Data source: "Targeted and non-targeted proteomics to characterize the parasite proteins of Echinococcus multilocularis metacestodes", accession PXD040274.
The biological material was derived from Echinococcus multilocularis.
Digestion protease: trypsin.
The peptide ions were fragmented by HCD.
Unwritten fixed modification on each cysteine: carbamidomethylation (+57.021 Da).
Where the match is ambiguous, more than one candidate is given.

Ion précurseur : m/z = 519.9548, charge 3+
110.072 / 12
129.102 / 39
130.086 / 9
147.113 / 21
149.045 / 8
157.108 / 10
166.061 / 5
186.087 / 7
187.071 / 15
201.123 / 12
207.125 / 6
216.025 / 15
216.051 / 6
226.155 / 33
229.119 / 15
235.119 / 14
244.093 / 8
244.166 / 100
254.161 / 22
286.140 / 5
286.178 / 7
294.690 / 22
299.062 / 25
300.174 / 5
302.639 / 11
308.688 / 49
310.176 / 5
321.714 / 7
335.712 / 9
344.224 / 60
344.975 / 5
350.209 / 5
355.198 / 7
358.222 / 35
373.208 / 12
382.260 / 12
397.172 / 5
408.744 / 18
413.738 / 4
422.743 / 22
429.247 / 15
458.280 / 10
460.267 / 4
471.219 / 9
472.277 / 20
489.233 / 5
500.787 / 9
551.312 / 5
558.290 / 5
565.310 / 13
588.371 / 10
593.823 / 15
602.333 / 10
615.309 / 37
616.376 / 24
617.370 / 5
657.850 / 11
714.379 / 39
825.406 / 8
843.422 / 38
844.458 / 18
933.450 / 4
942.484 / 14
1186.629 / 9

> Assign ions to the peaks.
y1 +K = 147.113, y2 +P = 244.166, y4 +GQ = 429.247, y5 +E = 558.290, y6 +G = 615.309, y7 +V = 714.379, y8 +E = 843.422, y9 +V = 942.484, b2 +RP = 254.161, b3 +K = 382.260, b5^2+ +PH = 308.688, b6^2+ +V = 358.222, b7^2+ +E = 422.743, b8^2+ +V = 472.277, b9^2+ +G = 500.787, b10^2+ +E = 565.310, b11 +G = 1186.629, b11^2+ = 593.823, b12^2+ +Q = 657.850, y1-H2O = 129.102, y1-NH3 = 130.086, y2-H2O = 226.155, y3-NH3 = 355.198, y8-H2O = 825.406, b5-NH3^2+ = 300.174, b7-H2O^2+ = 413.738, GQ internal = 186.087, GE internal = 187.071, VE-CO internal = 201.123, PH-CO internal = 207.125, VE internal = 229.119, PH internal = 235.119, GEG internal = 244.093, EVG internal = 286.140, PKPH internal = 460.267, Imm-H = 110.072

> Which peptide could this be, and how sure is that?
RPKPHVEVGEGQPK (confidence 0.99)

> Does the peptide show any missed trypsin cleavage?
No missed sites.

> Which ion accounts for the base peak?
The peak at m/z 244.166 comes from y2, that is, the last 2 residues (PK), charge 1+.

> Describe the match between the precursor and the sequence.
The error is +0.2 ppm, given a calculated m/z of 519.9547.

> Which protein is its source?
Nuclease sensitive element binding protein (EmuJ_000490500, A0A068Y5S9), residues 111 to 124.